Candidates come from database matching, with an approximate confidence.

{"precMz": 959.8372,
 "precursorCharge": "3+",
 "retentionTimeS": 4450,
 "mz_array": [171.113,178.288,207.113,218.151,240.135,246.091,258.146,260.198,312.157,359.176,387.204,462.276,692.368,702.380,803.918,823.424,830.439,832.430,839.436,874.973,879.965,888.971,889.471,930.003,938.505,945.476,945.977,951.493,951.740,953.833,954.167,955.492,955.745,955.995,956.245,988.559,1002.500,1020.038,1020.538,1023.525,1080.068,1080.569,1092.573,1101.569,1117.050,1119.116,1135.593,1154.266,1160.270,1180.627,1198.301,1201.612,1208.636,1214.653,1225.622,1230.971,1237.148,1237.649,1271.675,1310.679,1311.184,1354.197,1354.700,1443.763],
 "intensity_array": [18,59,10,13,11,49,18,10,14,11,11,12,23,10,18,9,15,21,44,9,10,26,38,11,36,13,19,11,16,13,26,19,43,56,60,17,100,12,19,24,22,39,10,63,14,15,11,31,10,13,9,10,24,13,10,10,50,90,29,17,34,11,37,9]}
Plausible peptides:
1. GLSFGGSLIRPEATGYGLVYFTEAMLK [99%]
Modified residues: none
Chemical formula: C133H205N31O38S
Calculated monoisotopic mass: 2876.4783 Da
Bond coverage: 16 of 26
Protein match: NADP-specific glutamate dehydrogenase (gdhA, P00370)
Observed mass: 2876.490 Da
Interpreted peaks: 260.20 y2; 462.28 y4; 692.37 y6; 839.44 y7; 1002.50 y8; 1101.57 y9; 1271.68 y11; 945.48 y17²⁺; 1023.53 y18²⁺; 1080.07 y19²⁺; 1237.15 y23²⁺; 1310.68 y24²⁺; 1354.20 y25²⁺; 171.11 b2; 258.15 b3; 988.56 b10; 1214.65 b12; 1443.76 b15; 803.92 b16²⁺; 832.43 b17²⁺; 888.97 b18²⁺; 938.51 b19²⁺; 1020.04 b20²⁺; 240.14 b3-H2O; 387.20 b4-H2O; 823.42 b17-H2O²⁺; 879.97 b18-H2O²⁺; 1135.59 b22-NH3²⁺; 953.83 parent-H2O³⁺; 954.17 parent-NH3³⁺; 889.47 b18²⁺ iso1; 945.98 y17²⁺ iso1; 1020.54 b20²⁺ iso1; 1080.57 y19²⁺ iso1; 1237.65 y23²⁺ iso1; 1311.18 y24²⁺ iso1

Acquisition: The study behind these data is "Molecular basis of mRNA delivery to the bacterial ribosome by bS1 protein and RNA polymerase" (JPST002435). Species of origin: Escherichia coli. Whole-cell cross-linking of E. coli, RpoB pull-down, digestion, peptide size-exclusion chromatography fractionation; LC-MS/MS on Orbitrap Fusion Lumos. Sample conditions: fraction: peptide SEC fraction 6. The protease used was trypsin. MS instrument: Orbitrap Fusion Lumos | fragmentation: HCD.